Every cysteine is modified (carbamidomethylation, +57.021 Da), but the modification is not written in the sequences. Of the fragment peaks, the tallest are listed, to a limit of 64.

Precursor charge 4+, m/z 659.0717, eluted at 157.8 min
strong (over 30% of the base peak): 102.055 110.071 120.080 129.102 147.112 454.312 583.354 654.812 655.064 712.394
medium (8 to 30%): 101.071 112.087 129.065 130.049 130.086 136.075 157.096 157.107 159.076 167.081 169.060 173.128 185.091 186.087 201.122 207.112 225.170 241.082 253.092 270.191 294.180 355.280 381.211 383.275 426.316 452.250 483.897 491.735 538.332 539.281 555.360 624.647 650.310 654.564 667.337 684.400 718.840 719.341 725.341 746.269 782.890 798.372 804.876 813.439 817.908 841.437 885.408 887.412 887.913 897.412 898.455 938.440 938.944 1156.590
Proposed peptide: RLIAEEEGQSAHDKSPSMQSASFK, almost certain, 99%
Mass error: +1.0 ppm | Source protein: Bm7673 (Bm7673, A0A0K0JTD0) | Location: 362-385 | Taxon: Brugia malayi | Measured neutral mass: 2632.258 Da | Order not fixed by the main ion series: R1-L2, Q9-A11, H12-D13
Assigned peaks: y1 = 147.112 | y2 = 294.180 | y3 = 381.211 | y4 = 452.250 | y5 = 539.281 | y6 = 667.337 | y7 = 798.372 | y8 = 885.408 | y9^2+ = 491.735 | y13^2+ = 725.341 | y13^3+ = 483.897 | b2 = 270.191 | b3 = 383.275 | b4 = 454.312 | b5 = 583.354 | b6 = 712.394 | b7 = 841.437 | b8 = 898.455 | b13^2+ = 718.840 | b14^2+ = 782.890 | y1-H2O = 129.102 | y1-NH3 = 130.086 | y6-NH3 = 650.310 | y17-H2O^2+ = 887.913 | a3 = 355.280 | a4 = 426.316 | a5 = 555.360 | a6 = 684.400 | a7 = 813.439 | precursor-H2O^4+ = 654.564 | precursor-NH3^4+ = 654.812 | int. SP-CO = 157.096 | int. SA = 159.076 | int. SP-H2O = 167.081 | int. SP = 185.091 | int. GQ = 186.087 | int. HD = 253.092 | immonium Q = 101.071 | immonium E = 102.055 | immonium H = 110.071 | immonium R-NH3 = 112.087 | immonium F = 120.080 | precursor-NH3^4+ M+1 = 655.064 | b13^2+ M+1 = 719.341

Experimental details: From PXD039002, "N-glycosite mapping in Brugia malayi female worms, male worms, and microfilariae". The sample material stems from Brugia malayi. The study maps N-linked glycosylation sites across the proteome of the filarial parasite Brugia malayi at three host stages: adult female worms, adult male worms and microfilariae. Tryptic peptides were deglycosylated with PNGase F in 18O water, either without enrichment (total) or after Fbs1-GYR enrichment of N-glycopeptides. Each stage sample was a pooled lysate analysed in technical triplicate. The peptides come from proteins digested with trypsin. For these measurements the instrument was Q Exactive.